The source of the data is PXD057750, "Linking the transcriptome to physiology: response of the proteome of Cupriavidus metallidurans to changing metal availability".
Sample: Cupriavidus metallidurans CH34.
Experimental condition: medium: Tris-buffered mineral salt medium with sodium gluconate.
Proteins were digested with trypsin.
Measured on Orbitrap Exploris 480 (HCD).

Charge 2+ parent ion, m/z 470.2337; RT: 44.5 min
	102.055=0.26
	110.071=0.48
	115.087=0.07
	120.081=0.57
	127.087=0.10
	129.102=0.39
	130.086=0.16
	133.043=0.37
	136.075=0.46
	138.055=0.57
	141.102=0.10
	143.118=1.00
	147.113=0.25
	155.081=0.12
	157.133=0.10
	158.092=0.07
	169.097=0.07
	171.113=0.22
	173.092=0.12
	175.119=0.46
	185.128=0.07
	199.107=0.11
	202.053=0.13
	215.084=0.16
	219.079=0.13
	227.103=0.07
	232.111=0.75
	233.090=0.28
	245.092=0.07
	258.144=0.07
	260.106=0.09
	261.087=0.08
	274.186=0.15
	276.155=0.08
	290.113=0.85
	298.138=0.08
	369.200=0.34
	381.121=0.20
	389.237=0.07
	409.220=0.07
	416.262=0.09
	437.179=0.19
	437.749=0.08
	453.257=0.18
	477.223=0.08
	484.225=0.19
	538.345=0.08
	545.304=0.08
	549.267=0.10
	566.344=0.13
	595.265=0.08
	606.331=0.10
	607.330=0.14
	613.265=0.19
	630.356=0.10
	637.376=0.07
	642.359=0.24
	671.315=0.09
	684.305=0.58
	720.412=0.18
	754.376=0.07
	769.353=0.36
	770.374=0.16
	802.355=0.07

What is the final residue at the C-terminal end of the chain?
Lysine (K)

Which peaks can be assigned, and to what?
{"a2": 143.118, "imm Y": 136.075, "y1-H2O": 129.102, "imm C(cam)": 133.043, "y6": 769.353, "imm E": 102.055, "y1": 147.113, "b2": 171.113, "internal GYC[+57.0215]": 381.121, "y1-NH3": 130.086, "y4": 549.267, "y2": 276.155, "y3": 389.237, "y2-H2O": 258.144}

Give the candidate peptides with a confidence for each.
* GLGYC[+57.0215]LEK (99%)
Probably mixed in: RAPGALAEPEAIGR (3+), giving y1 175.119, y4 416.262, b5 453.257, y5 545.304, b7 637.376, y6 642.359